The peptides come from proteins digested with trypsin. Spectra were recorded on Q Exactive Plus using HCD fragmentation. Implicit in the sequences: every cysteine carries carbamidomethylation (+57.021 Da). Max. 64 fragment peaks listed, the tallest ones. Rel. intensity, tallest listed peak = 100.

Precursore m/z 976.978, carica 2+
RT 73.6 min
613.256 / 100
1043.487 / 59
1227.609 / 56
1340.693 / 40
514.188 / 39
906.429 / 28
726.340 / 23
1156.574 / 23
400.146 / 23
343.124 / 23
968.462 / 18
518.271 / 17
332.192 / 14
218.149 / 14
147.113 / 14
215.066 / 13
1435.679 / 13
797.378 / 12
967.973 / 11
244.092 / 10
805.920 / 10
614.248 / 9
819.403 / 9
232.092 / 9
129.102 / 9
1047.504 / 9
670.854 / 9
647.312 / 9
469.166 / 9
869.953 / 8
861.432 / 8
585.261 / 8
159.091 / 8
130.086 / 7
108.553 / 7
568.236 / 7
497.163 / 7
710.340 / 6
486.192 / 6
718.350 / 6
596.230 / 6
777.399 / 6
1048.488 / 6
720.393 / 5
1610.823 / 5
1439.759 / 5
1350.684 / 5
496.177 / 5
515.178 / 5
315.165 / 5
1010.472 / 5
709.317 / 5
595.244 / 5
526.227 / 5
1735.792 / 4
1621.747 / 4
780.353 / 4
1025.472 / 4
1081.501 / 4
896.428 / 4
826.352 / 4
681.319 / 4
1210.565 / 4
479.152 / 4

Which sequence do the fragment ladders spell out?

Precursor neutral mass is 1951.941 Da (m/z 976.978, charge state 2+).

y ladder from the C-terminus, baseline water + proton = 19.018:
y1 147.113: +128.095 = K
y2 218.149: +71.036 = A
y3 332.192: +114.043 = N
y4 518.271: +186.079 = W
y5 647.312: +129.041 = E
y6 718.350: +71.038 = A
y7 819.403: +101.053 = T
y8 906.429: +87.026 = S
y9 1043.487: +137.058 = H
y10 1156.574: +113.087 = L/I
y11 1227.609: +71.035 = A
y12 1340.693: +113.084 = L/I
y13 1439.759: +99.066 = V
y15 1610.823: +171.064 = a gap (could be G + N, in either order)
From the final y ion to the whole peptide (MH+): 342.13 = an unread stretch

Reading from the N-terminal end, the b series starts at a proton (1.007):
b(n) 215.066: +214.059 = an unread stretch
b(n) 343.124: +128.058 = Q
b(n) 400.146: +57.022 = G
b(n) 514.188: +114.042 = N
b(n) 613.256: +99.068 = V
b(n) 726.340: +113.084 = L/I
b(n) 797.378: +71.038 = A
b(n) 1435.679: +638.301 = an unread stretch
b(n) 1621.747: +186.068 = W
b(n) 1735.792: +114.045 = N
MH+ less water exceeds the last b ion by 199.15, corresponding to a gap (could be A + K, in either order)

Partial sequence: <gap 214.059>QGNVLALHSTAEWNAK. Each L may be isoleucine.

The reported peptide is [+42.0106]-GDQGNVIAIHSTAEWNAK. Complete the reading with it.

214.059 Da is [+42.0106]-GD, whose residues add up to 214.059.
Whole peptide: calculated 1951.939 Da, measured 1951.941.

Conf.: very strong, 99%
Labelled peaks: 613.256 -> b6+ | 1043.487 -> y9+ | 1227.609 -> y11+ | 1340.693 -> y12+ | 514.188 -> b5+ | 906.429 -> y8+ | 726.340 -> b7+ | 1156.574 -> y10+ | 400.146 -> b4+ | 343.124 -> b3+ | 968.462 -> precursor-NH3++ | 518.271 -> y4+ | 332.192 -> y3+ | 218.149 -> y2+ | 147.113 -> y1+ | 215.066 -> b2+ | 1435.679 -> b14+ | 797.378 -> b8+ | 967.973 -> precursor-H2O++ | 244.092 -> int DQ | 805.920 -> y15++ | 819.403 -> y7+ | 129.102 -> y1-H2O+ | 670.854 -> y12++ | 647.312 -> y5+ | 869.953 -> y16++ | 861.432 -> y16-NH3++ | 585.261 -> a6+ | 159.091 -> Imm-W | 130.086 -> y1-NH3+ | 497.163 -> b5-NH3+ | 486.192 -> a5+ | 718.350 -> y6+ | 596.230 -> b6-NH3+ | 777.399 -> y14++ | 1610.823 -> y15+ | 1439.759 -> y13+ | 496.177 -> b5-H2O+ | 315.165 -> y3-NH3+ | 709.317 -> b7-NH3+ | 595.244 -> b6-H2O+ | 1735.792 -> b16+ | 1621.747 -> b15+ | 780.353 -> b8-NH3+ | 1025.472 -> y9-H2O+